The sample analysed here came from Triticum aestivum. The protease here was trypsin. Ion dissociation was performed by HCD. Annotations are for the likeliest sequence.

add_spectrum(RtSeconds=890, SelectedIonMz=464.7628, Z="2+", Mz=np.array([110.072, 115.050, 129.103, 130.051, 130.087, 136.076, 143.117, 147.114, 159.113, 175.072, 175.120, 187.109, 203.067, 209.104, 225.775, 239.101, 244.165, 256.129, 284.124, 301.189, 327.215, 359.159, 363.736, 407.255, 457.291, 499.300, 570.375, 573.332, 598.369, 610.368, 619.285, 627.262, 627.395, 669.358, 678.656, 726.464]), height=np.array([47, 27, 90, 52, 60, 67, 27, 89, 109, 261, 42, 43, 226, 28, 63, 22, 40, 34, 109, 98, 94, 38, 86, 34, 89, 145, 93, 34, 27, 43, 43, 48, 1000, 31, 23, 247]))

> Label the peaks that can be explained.
y(6) (627.395); a(2) (175.072); y(7) (726.464); b(2) (203.067); b(3)-18 (284.124); y(3) (301.189); internal-GIR (327.215); y(5) (570.375); y(1)-18 (129.103); y(4) (457.291); y(1) (147.114); y(7)^2+ (363.736); y(1)-17 (130.087); y(6)-17 (610.368); y(2)-17 (187.109); b(4) (359.159); y(8)^2+ (407.255)

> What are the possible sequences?
DSVGIRPGK
Reliability: very high

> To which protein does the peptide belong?
Large ribosomal subunit protein uL4 C-terminal domain-containing protein (CFC21_007466, A0A9R1IRE6), residues 188 to 196; it is shared, with other genes numbering 2.

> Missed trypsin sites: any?
No site was missed.

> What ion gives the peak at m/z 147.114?
The ion y(1) gives the peak at m/z 147.114; it corresponds to the last residue (K), charge 1+.